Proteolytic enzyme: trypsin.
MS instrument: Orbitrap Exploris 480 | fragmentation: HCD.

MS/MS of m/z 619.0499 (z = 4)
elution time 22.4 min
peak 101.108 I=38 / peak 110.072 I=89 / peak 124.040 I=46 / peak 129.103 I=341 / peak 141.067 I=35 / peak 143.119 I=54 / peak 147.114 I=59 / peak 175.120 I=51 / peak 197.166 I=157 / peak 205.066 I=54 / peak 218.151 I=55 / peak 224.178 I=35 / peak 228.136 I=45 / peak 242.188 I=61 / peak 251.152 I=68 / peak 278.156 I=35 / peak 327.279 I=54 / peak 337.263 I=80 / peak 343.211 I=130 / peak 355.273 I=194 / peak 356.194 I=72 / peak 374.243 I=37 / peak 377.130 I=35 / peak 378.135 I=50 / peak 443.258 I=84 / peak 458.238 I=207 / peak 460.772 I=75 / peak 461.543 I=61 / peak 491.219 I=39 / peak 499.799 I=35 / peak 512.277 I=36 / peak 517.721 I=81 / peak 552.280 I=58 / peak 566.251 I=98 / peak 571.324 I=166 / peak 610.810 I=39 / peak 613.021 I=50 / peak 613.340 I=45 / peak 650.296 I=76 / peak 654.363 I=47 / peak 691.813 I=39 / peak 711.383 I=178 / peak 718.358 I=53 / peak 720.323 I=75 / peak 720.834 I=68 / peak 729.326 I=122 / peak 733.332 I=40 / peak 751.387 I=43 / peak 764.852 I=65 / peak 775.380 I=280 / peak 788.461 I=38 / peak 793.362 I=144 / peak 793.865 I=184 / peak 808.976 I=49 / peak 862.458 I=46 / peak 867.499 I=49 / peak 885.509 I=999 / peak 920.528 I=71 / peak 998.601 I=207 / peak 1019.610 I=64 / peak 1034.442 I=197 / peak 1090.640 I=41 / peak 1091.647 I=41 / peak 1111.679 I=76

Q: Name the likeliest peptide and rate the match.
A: IHDTEHWDPPATGAGIGM(+15.99)IDAPR
Posterior probability: 99%

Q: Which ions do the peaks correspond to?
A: 110.072: immonium H, 175.120: y1, 228.136: internal GIG, 251.152: b2, 343.211: y3, 458.238: y4, 517.721: b8++, 566.251: b9++, 571.324: y5, 650.296: b11++, 654.363: y6-CH4SO, 691.813: b12-H2O++, 711.383: y7-CH4SO, 718.358: y6, 720.323: b13-H2O++, 729.326: b13++, 733.332: b6, 764.852: b14++, 775.380: y7, 793.362: b15++, 793.865: b15++ M+1, 1034.442: b8

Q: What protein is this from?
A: Ferredoxin hydrogenase (DEACI_0833, A0A8S0WWC6), residues 409 to 431.

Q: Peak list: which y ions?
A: y1, y3, y4, y5, y6 and y7.

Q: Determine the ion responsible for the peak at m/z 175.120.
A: Ion: y1. m/z: 175.120. Corresponds to the last residue (R), charge 1+.

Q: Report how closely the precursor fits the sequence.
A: From the calculated m/z, 619.0446, an error of +8.6 ppm follows.